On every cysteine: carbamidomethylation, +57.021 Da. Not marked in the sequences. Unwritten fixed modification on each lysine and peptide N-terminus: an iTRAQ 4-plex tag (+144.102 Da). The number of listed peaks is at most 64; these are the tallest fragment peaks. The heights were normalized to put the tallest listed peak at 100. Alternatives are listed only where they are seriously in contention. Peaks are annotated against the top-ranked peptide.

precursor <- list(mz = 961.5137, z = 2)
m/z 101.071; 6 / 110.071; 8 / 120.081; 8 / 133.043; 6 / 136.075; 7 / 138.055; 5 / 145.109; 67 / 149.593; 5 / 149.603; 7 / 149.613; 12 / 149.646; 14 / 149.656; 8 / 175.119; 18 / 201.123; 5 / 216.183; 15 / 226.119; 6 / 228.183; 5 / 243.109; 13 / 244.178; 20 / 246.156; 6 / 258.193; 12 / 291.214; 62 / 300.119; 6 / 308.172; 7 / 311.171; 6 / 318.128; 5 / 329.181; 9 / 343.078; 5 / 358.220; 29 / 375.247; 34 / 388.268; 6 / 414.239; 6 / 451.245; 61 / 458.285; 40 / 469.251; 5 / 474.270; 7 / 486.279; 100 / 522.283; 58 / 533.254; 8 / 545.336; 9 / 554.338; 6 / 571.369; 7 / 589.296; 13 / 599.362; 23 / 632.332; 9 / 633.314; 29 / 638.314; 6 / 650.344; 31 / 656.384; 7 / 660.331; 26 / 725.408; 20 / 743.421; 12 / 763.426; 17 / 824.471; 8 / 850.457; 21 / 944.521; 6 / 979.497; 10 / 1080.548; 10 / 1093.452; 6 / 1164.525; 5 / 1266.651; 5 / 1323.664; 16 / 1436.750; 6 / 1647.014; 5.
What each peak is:
b3 486.279
tag ion 145.109
y1 291.214
y2 451.245
y3 522.283
a3 458.285
y4 650.344
y4-17 633.314
b2 358.220
b4 599.362
y6 850.457
b1 244.178
b6-18 725.408
y5 763.426
y11 1323.664
a1 216.183
int(NQ) 243.109
b6 743.421
y8 1080.548
y7 979.497
int(SLQ) 329.181
y4-18 632.332
b7-18 824.471
a4 571.369
b5 656.384
int(TES-18) 300.119
immonium Q 101.071
int(SLQ-18) 311.171
immonium C(cam) 133.043
y12 1436.750
int(VT) 201.123
y10 1266.651
int(TES) 318.128
b3-17 469.251
Best hit: VNQIGSVTESLQACK (prob. 0.50); alternatively VNQIGSVTESIQACK (prob. 0.50)

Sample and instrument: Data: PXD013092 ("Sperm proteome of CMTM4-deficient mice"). Origin (species): Mus musculus. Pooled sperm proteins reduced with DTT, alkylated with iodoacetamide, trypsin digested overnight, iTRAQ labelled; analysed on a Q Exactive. The sample: material: sperm; itraq mix: Cmtm4 knockout and wild type. For digestion, trypsin was used. Data acquired on Q Exactive.